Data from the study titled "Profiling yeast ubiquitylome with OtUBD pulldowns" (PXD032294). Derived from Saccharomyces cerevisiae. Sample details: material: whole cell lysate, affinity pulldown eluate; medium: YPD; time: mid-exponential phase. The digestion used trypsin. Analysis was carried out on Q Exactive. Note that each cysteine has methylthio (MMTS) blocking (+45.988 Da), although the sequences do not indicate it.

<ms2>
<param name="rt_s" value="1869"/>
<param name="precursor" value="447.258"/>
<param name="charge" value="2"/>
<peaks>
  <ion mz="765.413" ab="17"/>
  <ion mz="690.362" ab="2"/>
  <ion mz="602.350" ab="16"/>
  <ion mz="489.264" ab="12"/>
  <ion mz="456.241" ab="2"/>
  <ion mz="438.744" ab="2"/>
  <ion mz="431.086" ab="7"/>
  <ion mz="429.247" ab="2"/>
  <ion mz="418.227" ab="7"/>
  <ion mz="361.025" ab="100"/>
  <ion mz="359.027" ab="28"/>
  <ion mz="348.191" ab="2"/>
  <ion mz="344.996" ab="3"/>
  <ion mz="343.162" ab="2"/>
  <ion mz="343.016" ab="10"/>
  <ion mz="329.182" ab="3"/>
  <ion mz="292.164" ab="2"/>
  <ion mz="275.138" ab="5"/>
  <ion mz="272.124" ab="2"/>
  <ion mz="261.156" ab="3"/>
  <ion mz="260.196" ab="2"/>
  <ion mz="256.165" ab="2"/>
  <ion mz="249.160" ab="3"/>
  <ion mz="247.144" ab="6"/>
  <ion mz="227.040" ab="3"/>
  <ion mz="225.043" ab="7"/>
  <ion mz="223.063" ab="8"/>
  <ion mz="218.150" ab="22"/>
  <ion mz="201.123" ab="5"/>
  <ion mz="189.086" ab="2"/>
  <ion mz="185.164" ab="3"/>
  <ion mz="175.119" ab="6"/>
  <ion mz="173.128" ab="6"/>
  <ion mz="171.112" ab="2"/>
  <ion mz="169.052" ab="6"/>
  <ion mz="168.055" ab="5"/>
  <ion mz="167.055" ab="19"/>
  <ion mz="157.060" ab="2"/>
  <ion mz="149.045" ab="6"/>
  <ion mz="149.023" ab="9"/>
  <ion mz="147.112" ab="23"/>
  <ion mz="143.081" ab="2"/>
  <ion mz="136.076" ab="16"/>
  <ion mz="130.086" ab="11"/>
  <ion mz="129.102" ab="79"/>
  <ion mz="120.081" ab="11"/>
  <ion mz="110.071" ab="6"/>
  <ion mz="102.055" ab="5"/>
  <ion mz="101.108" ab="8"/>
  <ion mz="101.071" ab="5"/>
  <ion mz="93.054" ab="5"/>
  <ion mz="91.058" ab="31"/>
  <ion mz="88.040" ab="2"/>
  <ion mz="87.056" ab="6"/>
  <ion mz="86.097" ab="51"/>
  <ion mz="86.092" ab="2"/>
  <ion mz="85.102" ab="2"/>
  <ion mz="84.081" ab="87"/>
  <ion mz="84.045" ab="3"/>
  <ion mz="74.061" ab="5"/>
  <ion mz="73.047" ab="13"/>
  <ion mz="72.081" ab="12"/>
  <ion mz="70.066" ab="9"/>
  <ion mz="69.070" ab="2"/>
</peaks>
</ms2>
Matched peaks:
147.112	y1
218.150	y2
418.227	y4
489.264	y5
602.350	y6
765.413	y7
292.164	b2
129.102	y1-H2O
130.086	y1-NH3
201.123	y2-NH3
329.182	y3-H2O
275.138	b2-NH3
101.108	a1
438.744	parent-NH3^2
256.165	int LAA
272.124	int AAE
343.162	int AAEA
348.191	int YLA
84.045	imm. E-H2O
84.081	imm. K-NH3
86.097	imm. L/I
102.055	imm. E
136.076	imm. Y
Best candidate: KYLAAEAK (confidence 99%)
Mods: none
Backbone bonds with an ion: 6 of 7
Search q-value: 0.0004
Protein: Protein SCP160 (SCP160, P06105)
Organism: Saccharomyces cerevisiae
Precursor neutral mass: 892.501 Da
Order not fixed by the main ion series: A5-E6